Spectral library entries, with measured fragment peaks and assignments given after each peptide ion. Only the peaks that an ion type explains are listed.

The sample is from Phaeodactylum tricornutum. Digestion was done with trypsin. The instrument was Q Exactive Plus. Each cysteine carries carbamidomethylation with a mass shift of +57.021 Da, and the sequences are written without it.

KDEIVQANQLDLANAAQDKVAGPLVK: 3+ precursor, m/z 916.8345
211.143 41 internal-PL
226.117 45 b2-H2O
228.133 42 internal-VQ
244.128 75 b2
246.179 55 y2
314.144 33 internal-QAN
355.159 31 b3-H2O
358.158 42 internal-DEI
373.169 37 b3
458.260 43 a4
486.254 76 b4
513.335 63 y5
513.762 31 b9(2+)
584.375 97 y6
585.315 100 b5
683.443 52 y7
713.383 62 b6
784.419 50 b7
811.537 47 y8
812.414 38 b15(2+)
898.452 40 b8
926.569 54 y9
983.031 34 y19(2+)
1018.554 39 y20(2+)
1026.524 43 b9
1054.624 69 y10
1074.068 36 b20-H2O(2+)
1125.665 77 y11
1139.608 38 b10
1196.705 50 y12
1254.632 88 b11
1310.732 94 y13
1381.769 53 y14
1609.893 41 y16
Match confidence: secure, 98%

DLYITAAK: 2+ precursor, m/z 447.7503
84.081 4 K-NH3 immonium
86.097 26 L/I immonium
88.040 4 a1
129.102 8 y1-H2O
130.086 4 y1-NH3
136.075 42 Y immonium
147.112 10 y1
173.092 4 internal-TA
197.128 2 internal-IT-H2O
200.139 3 y2-H2O
201.123 100 a2
215.138 1 internal-IT
218.149 13 y2
229.118 12 b2
244.128 4 internal-TAA
249.159 13 internal-LY-CO
268.165 4 internal-ITA-H2O
277.154 7 internal-LY
286.175 2 internal-ITA
289.186 11 y3
357.212 2 internal-ITAA
360.191 4 internal-YIT-H2O
378.201 4 internal-YIT
390.233 23 y4
392.180 1 b3
503.317 13 y5
666.379 17 y6
Match confidence: secure, 99%